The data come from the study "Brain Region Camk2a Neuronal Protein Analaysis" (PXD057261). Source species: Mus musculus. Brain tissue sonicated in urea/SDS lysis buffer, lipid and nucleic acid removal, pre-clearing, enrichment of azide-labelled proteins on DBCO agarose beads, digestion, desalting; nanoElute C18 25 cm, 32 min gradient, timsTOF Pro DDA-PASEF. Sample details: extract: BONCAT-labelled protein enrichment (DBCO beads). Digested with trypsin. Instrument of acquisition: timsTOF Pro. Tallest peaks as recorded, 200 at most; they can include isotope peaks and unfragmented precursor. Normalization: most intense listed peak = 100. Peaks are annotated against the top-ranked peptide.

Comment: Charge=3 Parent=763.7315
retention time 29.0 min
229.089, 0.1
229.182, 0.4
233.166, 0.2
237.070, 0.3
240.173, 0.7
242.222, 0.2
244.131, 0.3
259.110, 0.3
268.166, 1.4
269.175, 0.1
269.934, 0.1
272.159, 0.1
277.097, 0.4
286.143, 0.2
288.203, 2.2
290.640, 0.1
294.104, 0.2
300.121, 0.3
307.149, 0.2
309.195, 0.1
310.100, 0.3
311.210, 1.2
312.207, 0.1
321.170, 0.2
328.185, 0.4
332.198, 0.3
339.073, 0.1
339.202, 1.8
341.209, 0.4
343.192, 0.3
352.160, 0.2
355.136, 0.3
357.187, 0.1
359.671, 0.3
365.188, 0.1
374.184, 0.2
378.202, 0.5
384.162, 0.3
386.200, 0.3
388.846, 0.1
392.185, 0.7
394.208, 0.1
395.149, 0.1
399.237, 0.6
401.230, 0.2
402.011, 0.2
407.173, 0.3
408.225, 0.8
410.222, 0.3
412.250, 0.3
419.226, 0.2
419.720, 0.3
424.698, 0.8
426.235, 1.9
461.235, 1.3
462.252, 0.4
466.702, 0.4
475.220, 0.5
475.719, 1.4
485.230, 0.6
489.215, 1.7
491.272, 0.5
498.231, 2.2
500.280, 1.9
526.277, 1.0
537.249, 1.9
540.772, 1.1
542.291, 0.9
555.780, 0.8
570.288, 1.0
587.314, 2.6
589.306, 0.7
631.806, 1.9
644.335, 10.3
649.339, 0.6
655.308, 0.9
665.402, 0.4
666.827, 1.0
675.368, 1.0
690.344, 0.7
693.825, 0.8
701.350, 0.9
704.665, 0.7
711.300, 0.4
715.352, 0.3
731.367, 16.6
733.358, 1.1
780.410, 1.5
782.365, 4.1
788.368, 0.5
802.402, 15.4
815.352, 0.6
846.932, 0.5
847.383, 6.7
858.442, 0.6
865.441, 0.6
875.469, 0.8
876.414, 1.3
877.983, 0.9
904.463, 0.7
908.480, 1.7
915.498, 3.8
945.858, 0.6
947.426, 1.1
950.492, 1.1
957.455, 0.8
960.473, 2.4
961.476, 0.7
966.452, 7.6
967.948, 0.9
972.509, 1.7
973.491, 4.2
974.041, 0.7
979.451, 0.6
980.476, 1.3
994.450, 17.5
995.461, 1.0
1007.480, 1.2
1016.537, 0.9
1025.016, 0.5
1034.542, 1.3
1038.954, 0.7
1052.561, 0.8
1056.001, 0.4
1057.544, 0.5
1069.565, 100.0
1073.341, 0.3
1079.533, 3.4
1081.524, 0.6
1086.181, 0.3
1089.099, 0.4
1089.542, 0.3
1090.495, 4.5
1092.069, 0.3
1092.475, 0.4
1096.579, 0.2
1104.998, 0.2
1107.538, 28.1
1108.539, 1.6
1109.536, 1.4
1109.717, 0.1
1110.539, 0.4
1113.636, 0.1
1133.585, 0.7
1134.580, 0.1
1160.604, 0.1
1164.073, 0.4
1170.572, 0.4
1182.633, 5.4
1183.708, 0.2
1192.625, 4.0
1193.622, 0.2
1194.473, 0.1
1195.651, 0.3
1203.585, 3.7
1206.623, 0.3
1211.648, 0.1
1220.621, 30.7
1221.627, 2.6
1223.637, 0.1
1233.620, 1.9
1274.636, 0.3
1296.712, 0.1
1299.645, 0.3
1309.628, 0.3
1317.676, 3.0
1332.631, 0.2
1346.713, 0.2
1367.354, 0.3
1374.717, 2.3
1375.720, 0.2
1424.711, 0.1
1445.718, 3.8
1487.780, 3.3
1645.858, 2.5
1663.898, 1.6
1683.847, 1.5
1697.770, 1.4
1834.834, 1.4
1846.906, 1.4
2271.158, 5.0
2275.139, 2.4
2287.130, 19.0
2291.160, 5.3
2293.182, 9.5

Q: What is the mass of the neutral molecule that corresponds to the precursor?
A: Subtract 1.00728 from the m/z and multiply the result by 3: 2288.173 Da.

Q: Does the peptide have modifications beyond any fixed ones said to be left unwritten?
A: No, none.

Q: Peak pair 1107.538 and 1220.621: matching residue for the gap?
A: Here the gap is 113.083, a match for leucine or isoleucine (L/I) with its residue mass of 113.084.

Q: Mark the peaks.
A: 288.203 (y2); 500.280 (y4); 587.314 (y5); 644.335 (y6); 731.367 (y7); 802.402 (y8); 915.498 (y9); 972.509 (y10); 1069.565 (y11); 847.383 (b6); 994.450 (b7); 1107.538 (b8); 1220.621 (b9); 1317.676 (b10); 1487.780 (b12); 1645.858 (b14); 386.200 (y3-NH3); 570.288 (y5-NH3); 357.187 (y7-H2O²⁺); 526.277 (y11-H2O²⁺); 489.215 (b7-NH3²⁺); 1203.585 (b9-NH3); 966.452 (a7); 1192.625 (a9); 268.166 (int IPG); 272.159 (int LAS); 300.121 (int SPD); 339.202 (int PGLA); 426.235 (int PGLAS); 995.461 (b7+i); 1108.539 (b8+i); 1109.536 (b8+2i); 1110.539 (b8+3i); 1193.622 (a9+i); 1221.627 (b9+i)

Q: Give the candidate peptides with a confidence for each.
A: FRWENNFLIPGLASGSPDLR
Reliability: 99%

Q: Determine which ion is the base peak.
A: The ion y11 gives the peak at m/z 1069.565; it corresponds to the last 11 residues (PGLASGSPDLR), charge 1+.

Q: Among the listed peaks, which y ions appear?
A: y2, y4, y5, y6, y7, y8, y9, y10 and y11.

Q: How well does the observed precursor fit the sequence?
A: The calculated m/z comes out at 763.7307, for an error of +1.1 ppm.

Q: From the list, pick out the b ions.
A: b6, b7, b8, b9, b10, b12 and b14.